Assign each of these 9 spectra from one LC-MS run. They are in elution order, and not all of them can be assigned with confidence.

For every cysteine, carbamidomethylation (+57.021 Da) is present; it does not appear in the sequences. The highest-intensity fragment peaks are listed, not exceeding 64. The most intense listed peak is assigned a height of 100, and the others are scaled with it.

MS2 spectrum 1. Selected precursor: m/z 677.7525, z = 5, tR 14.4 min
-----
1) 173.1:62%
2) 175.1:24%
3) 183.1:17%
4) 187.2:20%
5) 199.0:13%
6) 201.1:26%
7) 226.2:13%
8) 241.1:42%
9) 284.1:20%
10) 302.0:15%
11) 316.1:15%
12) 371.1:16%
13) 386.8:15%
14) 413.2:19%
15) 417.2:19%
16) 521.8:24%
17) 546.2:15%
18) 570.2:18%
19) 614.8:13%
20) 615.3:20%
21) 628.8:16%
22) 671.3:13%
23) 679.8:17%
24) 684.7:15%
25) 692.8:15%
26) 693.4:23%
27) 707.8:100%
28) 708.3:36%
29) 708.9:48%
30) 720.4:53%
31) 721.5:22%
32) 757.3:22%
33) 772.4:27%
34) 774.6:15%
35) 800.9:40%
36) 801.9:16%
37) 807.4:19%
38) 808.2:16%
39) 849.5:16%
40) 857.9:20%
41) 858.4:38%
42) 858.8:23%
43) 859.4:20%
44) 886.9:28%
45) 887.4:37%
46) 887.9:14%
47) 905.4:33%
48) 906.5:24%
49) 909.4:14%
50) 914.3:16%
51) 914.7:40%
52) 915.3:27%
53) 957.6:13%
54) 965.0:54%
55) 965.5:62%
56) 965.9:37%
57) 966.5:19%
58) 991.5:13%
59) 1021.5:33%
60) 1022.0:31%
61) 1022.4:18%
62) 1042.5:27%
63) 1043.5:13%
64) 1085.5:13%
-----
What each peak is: no assignments
Sequences that fit: no confident match

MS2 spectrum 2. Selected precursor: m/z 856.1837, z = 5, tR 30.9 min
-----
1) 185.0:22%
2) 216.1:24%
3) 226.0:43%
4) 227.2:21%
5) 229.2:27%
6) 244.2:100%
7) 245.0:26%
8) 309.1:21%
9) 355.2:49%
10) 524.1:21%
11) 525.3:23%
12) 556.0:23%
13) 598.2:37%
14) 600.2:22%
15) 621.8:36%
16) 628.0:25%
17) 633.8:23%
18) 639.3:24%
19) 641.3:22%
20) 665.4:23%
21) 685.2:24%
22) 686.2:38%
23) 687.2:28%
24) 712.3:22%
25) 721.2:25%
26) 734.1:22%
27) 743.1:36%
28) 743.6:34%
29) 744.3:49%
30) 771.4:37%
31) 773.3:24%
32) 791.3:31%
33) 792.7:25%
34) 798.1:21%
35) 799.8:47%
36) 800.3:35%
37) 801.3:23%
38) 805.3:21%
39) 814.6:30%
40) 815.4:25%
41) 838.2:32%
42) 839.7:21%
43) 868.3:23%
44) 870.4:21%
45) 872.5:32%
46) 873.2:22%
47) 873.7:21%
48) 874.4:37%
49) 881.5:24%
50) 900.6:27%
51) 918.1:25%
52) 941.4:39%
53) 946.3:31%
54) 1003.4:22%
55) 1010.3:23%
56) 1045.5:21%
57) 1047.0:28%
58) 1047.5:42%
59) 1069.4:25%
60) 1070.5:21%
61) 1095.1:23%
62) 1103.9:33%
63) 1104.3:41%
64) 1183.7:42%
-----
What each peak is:
y2 244.2
y5 598.2
y6 685.2
y8 941.4
y9 1069.4
y11^2+ 665.4
y15^2+ 881.5
y17^2+ 1003.4
y18^2+ 1047.0
y19^2+ 1104.3
b2 216.1
b8 868.3
b11^2+ 621.8
b12^2+ 686.2
b13^2+ 743.6
b14^2+ 799.8
y2-H2O 226.0
y9 iso1 1070.5
Sequences that fit:
#1 SKEGHSLEMENENLVENGADSDEDDN[+0.9840]SFLKQQSPQEPK picked at isotope +1 (low, 55%)
#2 SKEGHSLEMENENLVENGADSDEDDNSFLKQQSPQEPK picked at isotope +2 (very low, 10%)
#3 SKEGHSLEMENENLVENGADSDEDDNSFLKQQ[+0.9840]SPQEPK picked at isotope +1 (very low, 10%)
Either deamidation, or the instrument picked a heavier isotope.

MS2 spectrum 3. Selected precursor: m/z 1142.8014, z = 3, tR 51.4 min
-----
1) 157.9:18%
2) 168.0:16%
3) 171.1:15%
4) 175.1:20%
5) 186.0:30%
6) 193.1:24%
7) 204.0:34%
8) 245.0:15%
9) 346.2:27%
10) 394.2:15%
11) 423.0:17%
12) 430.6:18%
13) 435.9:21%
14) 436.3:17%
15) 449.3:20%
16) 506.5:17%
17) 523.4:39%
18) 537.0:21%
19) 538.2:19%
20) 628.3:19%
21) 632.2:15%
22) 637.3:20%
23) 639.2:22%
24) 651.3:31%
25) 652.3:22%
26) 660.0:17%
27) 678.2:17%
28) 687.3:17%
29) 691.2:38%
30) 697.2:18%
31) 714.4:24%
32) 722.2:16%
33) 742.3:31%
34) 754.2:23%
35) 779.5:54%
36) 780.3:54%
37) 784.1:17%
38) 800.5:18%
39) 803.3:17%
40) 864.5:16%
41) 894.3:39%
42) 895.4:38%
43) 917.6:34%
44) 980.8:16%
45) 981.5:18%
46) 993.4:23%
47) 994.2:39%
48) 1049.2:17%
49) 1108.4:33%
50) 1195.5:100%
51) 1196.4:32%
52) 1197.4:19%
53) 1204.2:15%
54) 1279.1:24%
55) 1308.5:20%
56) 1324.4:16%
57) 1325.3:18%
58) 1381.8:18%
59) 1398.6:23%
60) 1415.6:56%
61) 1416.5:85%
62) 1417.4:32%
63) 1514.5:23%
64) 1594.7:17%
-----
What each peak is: no assignments
Sequences that fit: unknown

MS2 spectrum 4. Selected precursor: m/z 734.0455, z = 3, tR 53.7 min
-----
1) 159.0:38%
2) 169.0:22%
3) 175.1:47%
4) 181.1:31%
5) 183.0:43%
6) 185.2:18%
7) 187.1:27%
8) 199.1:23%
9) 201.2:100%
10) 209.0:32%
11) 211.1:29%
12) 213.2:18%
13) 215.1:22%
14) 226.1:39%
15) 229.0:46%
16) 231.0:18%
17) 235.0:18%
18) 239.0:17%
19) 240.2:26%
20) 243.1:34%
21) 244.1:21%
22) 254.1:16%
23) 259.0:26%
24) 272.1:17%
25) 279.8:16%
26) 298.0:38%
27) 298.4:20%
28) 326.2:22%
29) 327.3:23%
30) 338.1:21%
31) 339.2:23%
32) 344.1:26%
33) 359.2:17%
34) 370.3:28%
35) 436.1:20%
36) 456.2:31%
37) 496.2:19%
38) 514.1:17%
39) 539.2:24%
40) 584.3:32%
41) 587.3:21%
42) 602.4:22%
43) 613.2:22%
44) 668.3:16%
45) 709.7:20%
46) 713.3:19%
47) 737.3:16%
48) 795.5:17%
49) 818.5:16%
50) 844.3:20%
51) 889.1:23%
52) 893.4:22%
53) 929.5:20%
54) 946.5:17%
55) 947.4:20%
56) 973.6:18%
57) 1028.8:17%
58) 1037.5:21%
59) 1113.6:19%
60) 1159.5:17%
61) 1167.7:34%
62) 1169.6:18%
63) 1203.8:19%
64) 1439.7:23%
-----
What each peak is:
y1 175.1
y4 539.2
y6 795.5
y8 1037.5
y9^2+ 584.3
y11 1439.7
y13^2+ 844.3
y14^2+ 893.4
b2 229.0
b6 613.2
b2-H2O 211.1
b3-H2O 298.0
b16-H2O^2+ 947.4
a2 201.2
imm W 159.0
Sequences that fit:
#1 EVSVPTFSWEEIQKHNLR picked at isotope +1 (high, 99%)

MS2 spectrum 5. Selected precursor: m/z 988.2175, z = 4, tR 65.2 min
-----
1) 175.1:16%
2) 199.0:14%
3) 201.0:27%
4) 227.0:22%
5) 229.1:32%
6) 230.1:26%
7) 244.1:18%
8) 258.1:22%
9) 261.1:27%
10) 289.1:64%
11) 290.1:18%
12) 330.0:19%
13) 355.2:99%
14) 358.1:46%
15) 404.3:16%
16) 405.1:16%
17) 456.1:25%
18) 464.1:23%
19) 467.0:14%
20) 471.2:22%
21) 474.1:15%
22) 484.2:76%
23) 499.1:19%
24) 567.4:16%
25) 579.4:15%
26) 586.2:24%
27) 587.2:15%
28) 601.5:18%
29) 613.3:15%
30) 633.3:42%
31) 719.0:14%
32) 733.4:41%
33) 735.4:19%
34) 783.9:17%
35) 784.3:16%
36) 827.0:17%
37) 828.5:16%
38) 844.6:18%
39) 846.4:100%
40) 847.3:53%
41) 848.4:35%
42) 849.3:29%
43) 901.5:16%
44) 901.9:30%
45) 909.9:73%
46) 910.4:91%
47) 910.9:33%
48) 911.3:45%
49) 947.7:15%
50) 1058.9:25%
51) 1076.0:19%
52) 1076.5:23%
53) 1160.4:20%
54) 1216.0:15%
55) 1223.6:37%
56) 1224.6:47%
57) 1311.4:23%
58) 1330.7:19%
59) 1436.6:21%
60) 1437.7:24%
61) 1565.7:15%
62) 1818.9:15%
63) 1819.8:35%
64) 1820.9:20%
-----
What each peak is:
y1 175.1
y2 289.1
y5 633.3
y7 848.4
y8^2+ 474.1
y9 1076.5
y10 1223.6
y12 1436.6
y12^2+ 719.0
y13 1565.7
y16 1818.9
y16^2+ 910.4
b7 733.4
b8 846.4
b2-NH3 199.0
b8-H2O 828.5
b8 iso1 847.3
Sequences that fit:
#1 KSGDMTLIPEQEPMEIDSEPGVENVFEVSKTQDNR picked at isotope +1 (medium, 80%)

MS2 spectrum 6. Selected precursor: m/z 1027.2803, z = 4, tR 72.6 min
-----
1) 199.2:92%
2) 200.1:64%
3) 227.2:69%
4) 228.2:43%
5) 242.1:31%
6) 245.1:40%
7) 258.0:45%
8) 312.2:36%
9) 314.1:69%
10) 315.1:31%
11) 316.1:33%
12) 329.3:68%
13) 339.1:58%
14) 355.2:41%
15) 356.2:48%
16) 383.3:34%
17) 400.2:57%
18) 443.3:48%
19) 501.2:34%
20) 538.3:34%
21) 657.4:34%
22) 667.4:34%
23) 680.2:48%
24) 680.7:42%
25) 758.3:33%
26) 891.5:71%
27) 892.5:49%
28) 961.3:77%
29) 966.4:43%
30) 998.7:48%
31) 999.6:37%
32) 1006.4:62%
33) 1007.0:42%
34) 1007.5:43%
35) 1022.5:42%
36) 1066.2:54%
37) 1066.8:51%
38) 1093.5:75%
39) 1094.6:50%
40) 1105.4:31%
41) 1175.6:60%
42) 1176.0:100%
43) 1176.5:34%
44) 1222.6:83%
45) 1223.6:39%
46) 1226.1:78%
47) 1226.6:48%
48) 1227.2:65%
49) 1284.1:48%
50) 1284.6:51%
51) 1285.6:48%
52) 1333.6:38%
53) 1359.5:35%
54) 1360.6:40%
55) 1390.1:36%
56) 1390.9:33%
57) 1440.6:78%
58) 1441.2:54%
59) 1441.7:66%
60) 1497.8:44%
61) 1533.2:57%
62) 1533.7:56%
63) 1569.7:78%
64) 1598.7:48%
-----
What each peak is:
y3 400.2
y4 501.2
y6 657.4
y8 891.5
y9 1006.4
y10 1093.5
y11 1222.6
y12 1359.5
y14 1569.7
y19^2+ 1007.0
y22^2+ 1176.0
y23^2+ 1226.6
y24^2+ 1284.6
y25^2+ 1333.6
y26^2+ 1390.9
y27^2+ 1441.2
y27^3+ 961.3
y28^2+ 1497.8
y29^2+ 1533.2
y30^2+ 1598.7
b2 227.2
b3 355.2
b13 1440.6
a2 199.2
y8 iso1 892.5
y10 iso1 1094.6
y11 iso1 1223.6
Sequences that fit:
#1 ILQEAQNLMALTNVDTPLKGGLN[+0.9840]TPLHESDFSGVTPQR (medium, 80%)
#2 ILQEAQNLMALTNVDTPLKGGLNTPLHESDFSGVTPQR picked at isotope +1 (very low, 5%)

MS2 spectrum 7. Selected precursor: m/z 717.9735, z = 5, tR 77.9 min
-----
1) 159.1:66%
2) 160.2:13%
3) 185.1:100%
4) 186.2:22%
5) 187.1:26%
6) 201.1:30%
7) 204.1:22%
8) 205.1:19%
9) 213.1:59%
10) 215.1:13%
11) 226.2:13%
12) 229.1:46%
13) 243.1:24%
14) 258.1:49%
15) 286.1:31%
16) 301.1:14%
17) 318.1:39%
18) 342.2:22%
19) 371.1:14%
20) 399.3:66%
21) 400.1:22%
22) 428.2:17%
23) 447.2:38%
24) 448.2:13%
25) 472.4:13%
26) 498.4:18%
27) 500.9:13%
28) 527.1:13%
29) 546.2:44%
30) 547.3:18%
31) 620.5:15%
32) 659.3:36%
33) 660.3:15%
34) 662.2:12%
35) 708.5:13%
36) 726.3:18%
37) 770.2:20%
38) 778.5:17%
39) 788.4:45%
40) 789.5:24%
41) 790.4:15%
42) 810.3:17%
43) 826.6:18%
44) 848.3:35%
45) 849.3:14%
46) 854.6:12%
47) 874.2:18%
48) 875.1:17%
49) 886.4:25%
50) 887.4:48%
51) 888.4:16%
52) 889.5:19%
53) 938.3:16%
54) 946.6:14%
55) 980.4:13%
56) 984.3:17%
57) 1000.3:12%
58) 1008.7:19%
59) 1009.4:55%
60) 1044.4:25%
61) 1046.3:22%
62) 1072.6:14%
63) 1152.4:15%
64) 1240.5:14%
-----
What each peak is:
y2 204.1
y3 318.1
y4 447.2
y5 546.2
y6 659.3
y7 788.4
y8 887.4
y9^2+ 500.9
b2 213.1
b3 399.3
y3-NH3 301.1
a2 185.1
imm W 159.1
b3 iso1 400.1
y4 iso1 448.2
y5 iso1 547.3
y6 iso1 660.3
y7 iso1 789.5
y8 iso1 888.4
Sequences that fit:
#1 LVWVPSDKSGFEPASLKEEVGEEAIVELVENGK picked at isotope +1 (fairly high, 90%)

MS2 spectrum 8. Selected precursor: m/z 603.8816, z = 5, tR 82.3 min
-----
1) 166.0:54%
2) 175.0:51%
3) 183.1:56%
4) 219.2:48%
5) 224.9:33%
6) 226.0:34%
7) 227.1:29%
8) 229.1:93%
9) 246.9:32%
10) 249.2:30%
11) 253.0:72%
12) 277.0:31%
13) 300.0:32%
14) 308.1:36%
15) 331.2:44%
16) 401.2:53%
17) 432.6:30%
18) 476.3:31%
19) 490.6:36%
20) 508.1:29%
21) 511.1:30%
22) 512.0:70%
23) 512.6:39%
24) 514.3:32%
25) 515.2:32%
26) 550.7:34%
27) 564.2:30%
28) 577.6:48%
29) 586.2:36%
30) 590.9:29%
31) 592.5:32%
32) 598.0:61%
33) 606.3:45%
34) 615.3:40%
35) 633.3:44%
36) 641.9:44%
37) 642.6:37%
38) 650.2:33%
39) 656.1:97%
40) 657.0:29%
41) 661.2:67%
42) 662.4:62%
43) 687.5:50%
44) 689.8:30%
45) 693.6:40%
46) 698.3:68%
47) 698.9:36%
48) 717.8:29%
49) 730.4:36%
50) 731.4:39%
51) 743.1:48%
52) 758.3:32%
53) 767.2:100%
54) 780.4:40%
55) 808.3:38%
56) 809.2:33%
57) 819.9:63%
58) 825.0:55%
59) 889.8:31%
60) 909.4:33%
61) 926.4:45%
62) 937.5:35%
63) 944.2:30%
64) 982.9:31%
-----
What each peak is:
y1 175.0
y2 331.2
y4 606.3
y14^2+ 889.8
y16^2+ 982.9
b5 661.2
b6 808.3
b7 937.5
Sequences that fit:
#1 ERDLFFELDAMDHLESFIAECDRR picked at isotope +1 (high, 99%)

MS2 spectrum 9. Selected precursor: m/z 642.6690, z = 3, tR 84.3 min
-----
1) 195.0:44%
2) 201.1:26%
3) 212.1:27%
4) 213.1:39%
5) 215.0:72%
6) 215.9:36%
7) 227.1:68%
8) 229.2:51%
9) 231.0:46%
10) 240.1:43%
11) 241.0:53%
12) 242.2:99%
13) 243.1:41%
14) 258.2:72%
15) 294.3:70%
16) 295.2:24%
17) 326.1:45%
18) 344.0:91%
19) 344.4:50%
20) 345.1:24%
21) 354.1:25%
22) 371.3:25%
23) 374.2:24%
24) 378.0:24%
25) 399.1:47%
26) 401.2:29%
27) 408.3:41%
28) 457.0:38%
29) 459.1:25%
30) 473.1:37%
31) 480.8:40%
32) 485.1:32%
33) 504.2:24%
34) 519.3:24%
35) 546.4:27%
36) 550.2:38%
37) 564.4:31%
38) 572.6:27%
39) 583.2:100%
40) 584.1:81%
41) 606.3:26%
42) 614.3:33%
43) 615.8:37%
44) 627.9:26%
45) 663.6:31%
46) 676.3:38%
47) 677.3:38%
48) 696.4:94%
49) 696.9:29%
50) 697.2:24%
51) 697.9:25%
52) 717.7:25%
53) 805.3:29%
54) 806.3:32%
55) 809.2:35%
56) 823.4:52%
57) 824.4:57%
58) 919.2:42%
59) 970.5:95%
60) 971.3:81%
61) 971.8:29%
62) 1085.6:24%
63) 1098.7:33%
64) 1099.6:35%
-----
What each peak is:
y2 294.3
y7 823.4
y8 970.5
y9 1098.7
y9^2+ 550.2
y10^2+ 606.3
y12^3+ 480.8
b2 258.2
b3 371.3
y7-H2O 805.3
b3-NH3 354.1
b9-NH3 1085.6
y4-NH3 or y13^3+ 519.3
Sequences that fit:
#1 QELDDILKFGTEELFK picked at isotope +1 (fairly high, 90%)

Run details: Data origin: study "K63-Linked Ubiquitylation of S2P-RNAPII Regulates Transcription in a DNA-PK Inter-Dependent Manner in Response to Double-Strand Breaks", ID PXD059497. The sample originates from Homo sapiens. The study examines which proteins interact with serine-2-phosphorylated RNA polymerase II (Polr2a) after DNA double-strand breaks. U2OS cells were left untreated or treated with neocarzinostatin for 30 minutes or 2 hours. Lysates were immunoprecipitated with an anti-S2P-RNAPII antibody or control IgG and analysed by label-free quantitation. Sample details: strain: U2OS; material: cell lysate immunoprecipitate; treatment: untreated control; antibody: control IgG; extract: immunoprecipitation, on-bead digestion. Proteins were digested with trypsin. Acquisition: HCD on Orbitrap Fusion Lumos. MS2 resolution: low (0.5 m/z tolerance).